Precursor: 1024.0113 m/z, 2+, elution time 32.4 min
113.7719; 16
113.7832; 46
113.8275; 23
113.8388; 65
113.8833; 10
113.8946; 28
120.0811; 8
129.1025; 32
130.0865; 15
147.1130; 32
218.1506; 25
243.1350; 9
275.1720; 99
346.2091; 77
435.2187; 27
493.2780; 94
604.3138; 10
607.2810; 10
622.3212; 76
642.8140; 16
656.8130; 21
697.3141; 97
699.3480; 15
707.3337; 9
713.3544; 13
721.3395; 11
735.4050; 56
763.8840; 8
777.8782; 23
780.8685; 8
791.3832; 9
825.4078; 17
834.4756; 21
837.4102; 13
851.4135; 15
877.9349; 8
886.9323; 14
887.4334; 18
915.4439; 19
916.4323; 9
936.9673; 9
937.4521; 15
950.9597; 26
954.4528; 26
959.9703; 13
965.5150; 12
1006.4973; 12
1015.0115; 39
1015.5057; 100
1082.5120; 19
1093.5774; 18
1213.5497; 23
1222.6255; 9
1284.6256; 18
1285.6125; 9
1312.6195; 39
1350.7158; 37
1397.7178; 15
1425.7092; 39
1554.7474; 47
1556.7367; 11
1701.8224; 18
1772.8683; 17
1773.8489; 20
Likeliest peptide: MFRFDKEQMVIEFAGAK 0.99
Formula: C93H143N23O25S2
Precursor mass error: +0.7 ppm
Bonds covered: 13 of 16
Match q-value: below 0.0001
Protein: Tetrahydromethanopterin S-methyltransferase subunit H (mtrH, Q6LWY7)
Order not shown by the fragments: M1-R3, F4-D5
Annotation:
mz,ion
120.0811,imm F
129.1025,y_1-H2O
130.0865,y_1-NH3
147.1130,y_1
218.1506,y_2
243.1350,int. IE
275.1720,y_3
346.2091,y_4
435.2187,b_3
493.2780,y_5
604.3138,y_6-H2O
607.2810,b_9++
622.3212,y_6
656.8130,b_10++
697.3141,b_5
713.3544,b_11++
735.4050,y_7
777.8782,b_12++
825.4078,b_6
834.4756,y_8
851.4135,b_13++
886.9323,b_14++
887.4334,b_14++ isotope
915.4439,b_15++
950.9597,b_16++
954.4528,b_7
965.5150,y_9
1015.0115,p-H2O++
1015.5057,p-NH3++
1082.5120,b_8
1093.5774,y_10
1213.5497,b_9
1222.6255,y_11
1284.6256,a_10
1312.6195,b_10
1350.7158,y_12
1397.7178,a_11
1425.7092,b_11
1554.7474,b_12
1701.8224,b_13
1772.8683,b_14

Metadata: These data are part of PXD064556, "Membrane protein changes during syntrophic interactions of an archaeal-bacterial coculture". The study covers Nitratidesulfovibrio vulgaris str. Hildenborough and Methanococcus maripaludis S2. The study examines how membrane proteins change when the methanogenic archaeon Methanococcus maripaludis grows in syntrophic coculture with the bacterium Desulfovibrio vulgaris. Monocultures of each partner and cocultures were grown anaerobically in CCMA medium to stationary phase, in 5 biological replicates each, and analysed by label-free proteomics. Recorded for this sample: treatment: monoculture; material: whole cells; medium: CCMA medium, anaerobic, 37 °C; time: stationary phase. Protein cleavage by trypsin. For these measurements the instrument was Orbitrap Exploris 480 and fragmentation was done by HCD.